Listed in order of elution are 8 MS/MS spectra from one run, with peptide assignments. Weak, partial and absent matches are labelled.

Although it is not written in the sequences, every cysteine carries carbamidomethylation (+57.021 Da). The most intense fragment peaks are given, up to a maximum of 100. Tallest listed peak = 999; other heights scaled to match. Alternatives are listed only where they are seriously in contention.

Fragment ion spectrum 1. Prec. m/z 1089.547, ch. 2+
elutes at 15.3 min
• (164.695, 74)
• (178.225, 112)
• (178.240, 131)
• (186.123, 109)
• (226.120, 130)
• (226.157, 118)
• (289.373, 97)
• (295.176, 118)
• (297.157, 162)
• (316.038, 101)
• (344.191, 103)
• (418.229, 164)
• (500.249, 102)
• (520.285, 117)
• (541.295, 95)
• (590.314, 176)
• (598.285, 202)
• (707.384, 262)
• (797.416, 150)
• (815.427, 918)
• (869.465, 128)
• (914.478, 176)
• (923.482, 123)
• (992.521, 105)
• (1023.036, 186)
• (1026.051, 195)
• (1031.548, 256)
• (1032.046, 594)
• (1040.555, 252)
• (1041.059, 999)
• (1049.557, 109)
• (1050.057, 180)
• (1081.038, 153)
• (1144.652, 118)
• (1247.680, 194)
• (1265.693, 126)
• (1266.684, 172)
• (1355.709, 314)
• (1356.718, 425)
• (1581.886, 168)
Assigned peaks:
418.23,y4
590.31,y6 +AT
815.43,y8 +PQ
914.48,y9 +V
1355.71,y13
186.12,b2 +GK
344.19,b4 +SA
797.42,y8-H2O
500.25,b6-H3PO4
1265.69,b13-H3PO4
1040.56,parent-H3PO4++
1081.04,parent-NH3++
541.30,PDTKV internal
1356.72,y13 M+1
Proposed sequence: GKSASS[Phospho]PKPDTKVPQATAEAK
ID confidence: 55%
Other candidates: GKSAS[Phospho]SPKPDTKVPQATAEAK, probability 30%

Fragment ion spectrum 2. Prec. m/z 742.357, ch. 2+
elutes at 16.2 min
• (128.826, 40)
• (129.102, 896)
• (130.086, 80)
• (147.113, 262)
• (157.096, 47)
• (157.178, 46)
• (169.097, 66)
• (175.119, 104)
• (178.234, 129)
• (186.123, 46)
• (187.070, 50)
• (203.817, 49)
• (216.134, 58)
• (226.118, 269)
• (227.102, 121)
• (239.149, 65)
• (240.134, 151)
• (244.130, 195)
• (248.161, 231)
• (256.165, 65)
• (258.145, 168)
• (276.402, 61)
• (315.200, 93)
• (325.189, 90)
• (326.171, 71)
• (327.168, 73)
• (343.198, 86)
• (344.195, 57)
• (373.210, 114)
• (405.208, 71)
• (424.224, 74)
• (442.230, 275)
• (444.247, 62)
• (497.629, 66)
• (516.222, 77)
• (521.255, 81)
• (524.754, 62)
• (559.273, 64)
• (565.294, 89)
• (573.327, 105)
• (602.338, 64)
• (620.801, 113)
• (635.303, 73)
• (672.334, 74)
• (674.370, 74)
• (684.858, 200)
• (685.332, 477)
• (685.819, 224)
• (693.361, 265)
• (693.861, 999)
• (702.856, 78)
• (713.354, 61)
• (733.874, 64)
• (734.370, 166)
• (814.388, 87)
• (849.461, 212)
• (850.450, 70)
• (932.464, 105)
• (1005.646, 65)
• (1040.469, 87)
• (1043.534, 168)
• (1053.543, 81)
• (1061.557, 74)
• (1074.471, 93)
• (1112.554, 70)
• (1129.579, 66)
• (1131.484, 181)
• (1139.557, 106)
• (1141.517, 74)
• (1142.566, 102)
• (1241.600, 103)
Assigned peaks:
147.11,y1 +K
373.21,y3 +PE
1040.47,y9
1141.52,y10 +T
620.80,y11++ +V
244.13,b2 +DK
343.20,b3 +V
444.25,b4 +T
559.27,b5 +D
129.10,y1-H2O
130.09,y1-NH3
258.15,y2-H2O
442.23,y4-H3PO4
1043.53,y10-H3PO4
226.12,b2-H2O
227.10,b2-NH3
325.19,b3-H2O
326.17,b3-NH3
216.13,a2
315.20,a3
693.36,parent-H3PO4++
Proposed sequence: DKVTDGISKS[Phospho]PEK
ID confidence: 90%
Other candidates: DKVTDGIS[Phospho]KSPEK, probability 10%

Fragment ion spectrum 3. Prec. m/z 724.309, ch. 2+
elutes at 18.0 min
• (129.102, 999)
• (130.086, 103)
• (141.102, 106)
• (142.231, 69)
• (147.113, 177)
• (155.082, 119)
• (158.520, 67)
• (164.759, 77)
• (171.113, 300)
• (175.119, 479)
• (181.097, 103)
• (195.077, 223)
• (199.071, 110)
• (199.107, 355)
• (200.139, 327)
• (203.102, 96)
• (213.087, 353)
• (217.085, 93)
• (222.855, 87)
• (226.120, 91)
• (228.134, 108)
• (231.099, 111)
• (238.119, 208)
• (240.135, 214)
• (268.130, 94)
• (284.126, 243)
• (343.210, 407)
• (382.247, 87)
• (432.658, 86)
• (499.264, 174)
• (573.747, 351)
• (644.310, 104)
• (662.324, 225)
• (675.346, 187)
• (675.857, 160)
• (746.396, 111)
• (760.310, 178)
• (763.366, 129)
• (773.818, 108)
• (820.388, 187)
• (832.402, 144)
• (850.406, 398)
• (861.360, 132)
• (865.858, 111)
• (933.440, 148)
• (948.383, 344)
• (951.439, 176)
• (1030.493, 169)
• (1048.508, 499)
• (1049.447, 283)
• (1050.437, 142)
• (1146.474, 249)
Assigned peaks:
175.12,y1 +R
343.21,y3 +PA
760.31,y6 +YSS[Phospho]
861.36,y7 +T
948.38,y8 +S
1049.45,y9 +T
1146.47,y10 +P
573.75,y10++
231.10,b2 +ET
499.26,y5-H3PO4
662.32,y6-H3PO4
763.37,y7-H3PO4
850.41,y8-H3PO4
951.44,y9-H3PO4
1048.51,y10-H3PO4
213.09,b2-H2O
284.13,b3-H2O
203.10,a2
171.11,PT-CO internal
181.10,PT-H2O internal
199.11,PT internal
Proposed sequence: ETAPTSTYSS[Phospho]PAR
ID confidence: 85%
Other candidates: ETAPTSTYS[Phospho]SPAR, probability 10%

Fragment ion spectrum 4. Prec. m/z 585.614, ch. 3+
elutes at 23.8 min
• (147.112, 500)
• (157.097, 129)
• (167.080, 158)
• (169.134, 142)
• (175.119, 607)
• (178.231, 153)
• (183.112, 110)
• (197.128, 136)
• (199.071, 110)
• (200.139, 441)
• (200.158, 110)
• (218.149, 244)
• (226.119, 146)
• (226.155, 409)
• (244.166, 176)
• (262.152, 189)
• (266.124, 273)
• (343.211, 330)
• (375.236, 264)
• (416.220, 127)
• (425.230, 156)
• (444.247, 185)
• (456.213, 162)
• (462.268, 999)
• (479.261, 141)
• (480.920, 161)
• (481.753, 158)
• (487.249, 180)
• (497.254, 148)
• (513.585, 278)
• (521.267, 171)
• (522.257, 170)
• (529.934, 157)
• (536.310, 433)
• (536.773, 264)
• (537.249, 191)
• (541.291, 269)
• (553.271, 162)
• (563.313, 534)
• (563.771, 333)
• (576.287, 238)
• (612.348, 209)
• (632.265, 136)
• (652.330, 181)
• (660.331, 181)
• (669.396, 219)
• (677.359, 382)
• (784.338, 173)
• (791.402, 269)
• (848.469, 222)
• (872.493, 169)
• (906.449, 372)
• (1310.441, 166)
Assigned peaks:
175.12,y1 +R
262.15,y2 +S
375.24,y3 +I
462.27,y4 +S
563.31,y5 +T
677.36,y6 +N
791.40,y7 +N
660.33,y6-NH3
Proposed sequence: KLMHSSS[Phospho]LNNTSISR
ID confidence: 40%
Other candidates: KLMHS[Phospho]SSLNNTSISR, probability 30%; KLMHSS[Phospho]SLNNTSISR, probability 25%

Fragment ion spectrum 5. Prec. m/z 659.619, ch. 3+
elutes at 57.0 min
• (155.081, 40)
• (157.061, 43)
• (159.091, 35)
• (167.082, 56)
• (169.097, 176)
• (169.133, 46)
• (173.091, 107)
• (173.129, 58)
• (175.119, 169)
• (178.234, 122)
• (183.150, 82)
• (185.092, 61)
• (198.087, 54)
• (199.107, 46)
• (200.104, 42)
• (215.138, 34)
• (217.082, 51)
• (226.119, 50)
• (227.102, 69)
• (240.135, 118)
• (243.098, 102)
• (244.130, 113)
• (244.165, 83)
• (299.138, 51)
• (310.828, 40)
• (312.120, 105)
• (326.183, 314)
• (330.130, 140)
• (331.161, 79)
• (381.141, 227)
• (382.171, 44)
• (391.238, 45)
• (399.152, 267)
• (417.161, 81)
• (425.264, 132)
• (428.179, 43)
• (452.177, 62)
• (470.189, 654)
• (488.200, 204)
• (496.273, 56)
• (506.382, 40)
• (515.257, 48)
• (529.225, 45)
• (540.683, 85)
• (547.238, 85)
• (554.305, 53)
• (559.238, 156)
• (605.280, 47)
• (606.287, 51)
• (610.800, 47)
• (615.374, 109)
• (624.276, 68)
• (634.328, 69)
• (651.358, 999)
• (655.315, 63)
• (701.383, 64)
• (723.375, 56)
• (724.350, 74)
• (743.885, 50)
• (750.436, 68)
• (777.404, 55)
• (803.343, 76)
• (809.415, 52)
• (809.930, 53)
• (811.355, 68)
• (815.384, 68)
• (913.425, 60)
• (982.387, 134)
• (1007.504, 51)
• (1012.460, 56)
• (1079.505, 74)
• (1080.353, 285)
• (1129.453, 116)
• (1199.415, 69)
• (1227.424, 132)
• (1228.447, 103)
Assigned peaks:
175.12,y1 +R
425.26,y3 +LH
554.31,y4 +E
651.36,y5 +P
326.18,y5++
1080.35,b9
540.68,b9++
1227.42,b10 +F
634.33,y5-NH3
157.06,b2-H3PO4
982.39,b9-H3PO4
1129.45,b10-H3PO4
Proposed sequence: S[Phospho]SIHSEEDDFVPELHR
ID confidence: 50%
Other candidates: SS[Phospho]IHSEEDDFVPELHR, probability 25%; SSIHS[Phospho]EEDDFVPELHR, probability 15%

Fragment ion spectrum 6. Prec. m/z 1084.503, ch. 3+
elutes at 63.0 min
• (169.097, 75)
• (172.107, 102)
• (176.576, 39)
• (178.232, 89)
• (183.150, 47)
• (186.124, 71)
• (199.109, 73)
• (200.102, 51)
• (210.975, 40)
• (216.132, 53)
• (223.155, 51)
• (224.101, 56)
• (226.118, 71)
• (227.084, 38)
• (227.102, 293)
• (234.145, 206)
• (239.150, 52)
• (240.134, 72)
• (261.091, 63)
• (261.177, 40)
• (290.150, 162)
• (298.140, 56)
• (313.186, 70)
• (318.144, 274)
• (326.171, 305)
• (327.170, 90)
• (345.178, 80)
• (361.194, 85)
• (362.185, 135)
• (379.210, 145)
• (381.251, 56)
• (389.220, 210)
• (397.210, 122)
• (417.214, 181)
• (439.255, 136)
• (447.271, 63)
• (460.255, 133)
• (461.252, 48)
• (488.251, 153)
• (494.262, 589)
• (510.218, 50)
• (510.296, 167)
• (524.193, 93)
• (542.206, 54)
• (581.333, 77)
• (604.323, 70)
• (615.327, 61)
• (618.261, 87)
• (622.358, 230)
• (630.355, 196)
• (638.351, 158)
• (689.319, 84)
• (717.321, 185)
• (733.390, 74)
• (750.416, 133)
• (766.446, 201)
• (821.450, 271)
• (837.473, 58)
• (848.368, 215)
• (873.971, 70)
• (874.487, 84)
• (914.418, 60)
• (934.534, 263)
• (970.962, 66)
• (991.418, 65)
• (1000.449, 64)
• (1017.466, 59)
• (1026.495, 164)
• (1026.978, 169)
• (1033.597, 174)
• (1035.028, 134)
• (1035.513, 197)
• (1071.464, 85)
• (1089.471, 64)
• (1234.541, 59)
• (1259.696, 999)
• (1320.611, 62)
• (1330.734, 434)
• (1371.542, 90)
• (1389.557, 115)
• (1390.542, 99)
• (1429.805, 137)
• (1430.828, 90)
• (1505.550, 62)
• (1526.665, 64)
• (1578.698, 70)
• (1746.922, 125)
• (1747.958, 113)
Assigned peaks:
234.15,y2 +SK
397.21,y3 +Y
199.11,y3++
494.26,y4 +P
622.36,y5 +K
750.42,y6 +Q
821.45,y7 +A
934.53,y8 +L
1033.60,y9 +V
1259.70,y11 +PE
630.36,y11++
1330.73,y12 +A
1429.81,y13 +V
1746.92,y16 +PGY
873.97,y16++
261.09,b2 +ME
618.26,b6
717.32,b7 +V
848.37,b8 +M
1505.55,b14
216.13,y2-H2O
733.39,y6-NH3
1089.47,b11-H3PO4
169.10,AP internal
172.11,AQ-CO internal
186.12,GK internal
200.10,AQ internal
227.10,PE internal
298.14,APE internal
313.19,LAQ internal
318.14,PGY internal
326.17,PEV internal
389.22,KPY internal
417.21,PGYV internal
439.26,PEVL internal
488.25,PGYVA internal
510.30,PEVLA internal
638.35,PEVLAQ internal
Proposed sequence: MEGKGDVMS[Phospho]TACGTPGYVAPEVLAQKPYSK
ID confidence: 35%
Other candidates: MEGKGDVMSTACGT[Phospho]PGYVAPEVLAQKPYSK, probability 35%; MEGKGDVMST[Phospho]ACGTPGYVAPEVLAQKPYSK, probability 25%

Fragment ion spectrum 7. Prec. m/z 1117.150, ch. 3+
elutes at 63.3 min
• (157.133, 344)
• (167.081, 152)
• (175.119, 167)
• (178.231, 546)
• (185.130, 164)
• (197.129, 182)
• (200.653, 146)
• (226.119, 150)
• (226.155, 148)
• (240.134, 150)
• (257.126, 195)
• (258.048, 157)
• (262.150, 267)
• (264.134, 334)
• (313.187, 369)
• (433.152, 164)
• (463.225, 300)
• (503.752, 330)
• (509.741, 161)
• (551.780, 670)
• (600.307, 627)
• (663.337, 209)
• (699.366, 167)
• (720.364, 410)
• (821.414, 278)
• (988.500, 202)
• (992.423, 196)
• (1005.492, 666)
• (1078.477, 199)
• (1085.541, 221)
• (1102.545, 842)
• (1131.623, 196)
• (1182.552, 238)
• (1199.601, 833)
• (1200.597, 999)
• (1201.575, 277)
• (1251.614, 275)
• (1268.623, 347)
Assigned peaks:
175.12,y1 +R
262.15,y2 +S
463.23,y4 +SN
663.34,y6 +SL
720.36,y7 +G
821.41,y8 +T
1005.49,y10 +PS
1102.55,y11 +P
551.78,y11++
1199.60,y12 +P
600.31,y12++
185.13,b2 +AI
313.19,b3 +Q
1268.62,y13-H3PO4
157.13,a2
257.13,QAG internal
1200.60,y12 M+1
Proposed sequence: AIQAGCS[Phospho]QEEDSVSLQSLS[Phospho]PPPSTGSLSNSR
ID confidence: 25%
Other candidates: AIQAGCSQEEDSVSLQS[Phospho]LS[Phospho]PPPSTGSLSNSR, probability 20%; AIQAGCSQEEDS[Phospho]VSLQSLS[Phospho]PPPSTGSLSNSR, probability 15%; AIQAGCSQEEDSVS[Phospho]LQSLS[Phospho]PPPSTGSLSNSR, probability 15%

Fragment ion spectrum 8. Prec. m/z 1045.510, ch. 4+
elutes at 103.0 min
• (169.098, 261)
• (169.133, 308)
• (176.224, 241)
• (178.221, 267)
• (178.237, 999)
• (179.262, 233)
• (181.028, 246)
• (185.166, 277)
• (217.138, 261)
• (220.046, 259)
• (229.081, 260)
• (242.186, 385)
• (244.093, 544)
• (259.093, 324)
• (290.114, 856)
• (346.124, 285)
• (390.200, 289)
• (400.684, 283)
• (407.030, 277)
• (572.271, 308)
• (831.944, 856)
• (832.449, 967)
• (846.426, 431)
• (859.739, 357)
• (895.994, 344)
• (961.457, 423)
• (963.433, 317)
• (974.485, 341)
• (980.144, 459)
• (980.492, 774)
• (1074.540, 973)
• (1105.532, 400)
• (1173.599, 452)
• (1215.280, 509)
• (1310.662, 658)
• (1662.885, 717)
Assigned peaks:
846.43,y7
961.46,y8 +D
1074.54,y9 +I
1173.60,y10 +V
1310.66,y11 +H
1662.89,y15
831.94,y15++
895.99,y16++ +K
290.11,b3-H3PO4
346.12,TED internal
832.45,y15++ M+1
Proposed sequence: GS[Phospho]YMEVEDNRSQVETEDLILKPGVVHVIDIDRGEEK
ID confidence: 30%
Other candidates: GSYMEVEDNRS[Phospho]QVETEDLILKPGVVHVIDIDRGEEK, probability 15%; GSYMEVEDNRSQVET[Phospho]EDLILKPGVVHVIDIDRGEEK, probability 10%

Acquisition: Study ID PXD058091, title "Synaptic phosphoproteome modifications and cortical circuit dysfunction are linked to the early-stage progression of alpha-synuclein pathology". The sample analysed here came from Mus musculus. Sample conditions: strain: C57; material: sensorimotor cortex homogenate; treatment: monomeric alpha-synuclein (control); time: 3 months post-injection; extract: phosphopeptide enrichment (PolyMAC). Digestion of the proteins employed trypsin. Note that the data were acquired on Orbitrap Fusion Lumos with HCD fragmentation.